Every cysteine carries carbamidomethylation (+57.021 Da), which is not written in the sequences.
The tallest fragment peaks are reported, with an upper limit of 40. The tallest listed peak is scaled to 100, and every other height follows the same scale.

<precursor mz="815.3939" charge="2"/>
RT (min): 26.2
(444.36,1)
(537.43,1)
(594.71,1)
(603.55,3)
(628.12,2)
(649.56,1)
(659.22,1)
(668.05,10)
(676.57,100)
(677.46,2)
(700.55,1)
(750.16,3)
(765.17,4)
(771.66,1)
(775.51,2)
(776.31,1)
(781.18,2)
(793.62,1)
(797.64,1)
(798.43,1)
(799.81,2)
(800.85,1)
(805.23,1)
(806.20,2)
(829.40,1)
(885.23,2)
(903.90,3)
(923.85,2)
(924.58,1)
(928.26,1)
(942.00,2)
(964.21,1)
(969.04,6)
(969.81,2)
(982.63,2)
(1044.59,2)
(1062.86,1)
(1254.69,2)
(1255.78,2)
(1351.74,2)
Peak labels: 1044.59: y8, 1254.69: y10, 628.12: y10++, 1351.74: y11, 676.57: y11++, 750.16: y12++, 775.51: y6-H2O, 1255.78: y10 isotope
Proposed peptide: MFPPINHNFQQEK [near certain]
PTMs: none
Chemical formula: C74H108N20O20S
Theoretical neutral mass: 1628.7769 Da
Intensity explained: 64%
Bonds covered: 4 of 12
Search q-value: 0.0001
Taxon: Trypanosoma brucei
Observed mass: 1628.773 Da
Residues the ladder does not order: P4-I5, N6-K13

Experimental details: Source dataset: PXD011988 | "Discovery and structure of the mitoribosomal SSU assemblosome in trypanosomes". The sample is from Trypanosoma brucei brucei TREU927. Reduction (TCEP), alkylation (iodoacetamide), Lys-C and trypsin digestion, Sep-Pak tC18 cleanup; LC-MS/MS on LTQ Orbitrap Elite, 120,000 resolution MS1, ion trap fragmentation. Enzyme used for proteolysis: trypsin. The experiment used LTQ Orbitrap Elite as its mass spectrometer. Fragment masses are of low resolution, good to about 0.5 m/z.